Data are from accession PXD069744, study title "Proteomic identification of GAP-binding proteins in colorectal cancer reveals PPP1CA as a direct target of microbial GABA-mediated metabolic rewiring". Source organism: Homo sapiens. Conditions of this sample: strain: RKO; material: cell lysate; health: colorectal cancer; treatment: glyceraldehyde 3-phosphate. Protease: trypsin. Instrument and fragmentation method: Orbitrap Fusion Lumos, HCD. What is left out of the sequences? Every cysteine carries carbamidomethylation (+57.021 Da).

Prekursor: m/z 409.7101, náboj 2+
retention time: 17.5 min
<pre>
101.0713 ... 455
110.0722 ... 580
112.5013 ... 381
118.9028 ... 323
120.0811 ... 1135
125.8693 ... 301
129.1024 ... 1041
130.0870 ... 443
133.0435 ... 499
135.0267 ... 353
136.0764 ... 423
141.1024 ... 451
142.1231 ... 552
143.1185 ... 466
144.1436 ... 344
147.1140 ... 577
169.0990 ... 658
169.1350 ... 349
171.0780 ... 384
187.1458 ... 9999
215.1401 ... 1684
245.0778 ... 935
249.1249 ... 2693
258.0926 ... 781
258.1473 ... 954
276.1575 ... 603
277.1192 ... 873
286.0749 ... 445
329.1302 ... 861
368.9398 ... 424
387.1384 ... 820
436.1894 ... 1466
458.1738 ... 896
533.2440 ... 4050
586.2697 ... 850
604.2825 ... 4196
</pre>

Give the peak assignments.
147.1140 (y(1)), 276.1575 (y(2)), 436.1894 (y(3)), 533.2440 (y(4)), 604.2825 (y(5)), 215.1401 (b(2)), 129.1024 (y(1)-H2O), 130.0870 (y(1)-NH3), 258.1473 (y(2)-H2O), 187.1458 (a(2)), 141.1024 (internal-AP-CO), 169.0990 (internal-AP), 258.0926 (internal-PC), 329.1302 (internal-APC), 387.1384 (internal-PCQ(deam)), 458.1738 (internal-APCQ(deam)), 133.0435 (C(cam) immonium)

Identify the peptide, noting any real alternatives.
TIAPCQ(deam)K
Estimated probability: 0.99